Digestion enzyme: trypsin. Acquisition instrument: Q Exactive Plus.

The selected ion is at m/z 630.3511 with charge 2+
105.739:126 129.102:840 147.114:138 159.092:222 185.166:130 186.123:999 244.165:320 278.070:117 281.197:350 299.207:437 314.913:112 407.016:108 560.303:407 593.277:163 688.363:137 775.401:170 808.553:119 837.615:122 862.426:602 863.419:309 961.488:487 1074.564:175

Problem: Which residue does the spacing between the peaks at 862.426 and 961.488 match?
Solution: The distance between the peaks is 99.062, which fits the residue mass of valine (V), 99.068.

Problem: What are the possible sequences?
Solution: GKIVSSGAPQTSK
Match probability: 0.99

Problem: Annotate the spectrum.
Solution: 147.114: y1; 560.303: y5; 688.363: y7; 775.401: y8; 862.426: y9; 961.488: y10; 1074.564: y11; 186.123: b2; 299.207: b3; 129.102: y1-H2O; 281.197: b3-H2O

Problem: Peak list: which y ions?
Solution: y1, y5, y7, y8, y9, y10 and y11.

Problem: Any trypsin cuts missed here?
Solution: The count is 1, after K2.

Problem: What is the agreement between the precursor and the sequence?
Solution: The m/z should be 630.3513 in theory, so the error is -0.4 ppm.